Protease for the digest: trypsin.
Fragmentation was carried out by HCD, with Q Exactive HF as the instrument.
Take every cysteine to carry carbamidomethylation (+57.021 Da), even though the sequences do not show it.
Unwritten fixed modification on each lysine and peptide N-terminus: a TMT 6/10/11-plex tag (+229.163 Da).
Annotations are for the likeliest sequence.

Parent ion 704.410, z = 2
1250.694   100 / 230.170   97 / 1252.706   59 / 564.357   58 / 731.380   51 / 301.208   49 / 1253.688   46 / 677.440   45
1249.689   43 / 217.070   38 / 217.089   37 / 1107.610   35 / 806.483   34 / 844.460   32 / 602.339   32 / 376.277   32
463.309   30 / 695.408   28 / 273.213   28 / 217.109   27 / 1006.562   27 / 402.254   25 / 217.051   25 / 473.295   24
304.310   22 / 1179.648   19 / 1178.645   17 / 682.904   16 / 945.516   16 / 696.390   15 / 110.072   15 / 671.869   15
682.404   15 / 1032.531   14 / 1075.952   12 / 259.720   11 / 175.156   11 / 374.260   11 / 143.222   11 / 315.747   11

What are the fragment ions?
376.277: y1+, 463.309: y2+, 564.357: y3+, 677.440: y4+, 806.483: y5+, 1006.562: y7+, 1107.610: y8+, 301.208: b1+, 402.254: b2+, 473.295: b3+, 602.339: b4+, 731.380: b5+, 844.460: b6+, 945.516: b7+, 1032.531: b8+, 273.213: a1+, 374.260: a2+, 695.408: precursor-H2O++, 230.170: cleaved tag

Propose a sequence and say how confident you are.
ATAEEITSK
Confidence in the match: secure

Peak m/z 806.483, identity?
Peak at m/z 806.483, assigned y5+: the last 5 residues (EITSK), charge 1+.

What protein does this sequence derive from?
2,4-dienoyl-CoA reductase [(3E)-enoyl-CoA-producing], mitochondrial (Decr1, Q64591), residues 98 to 106.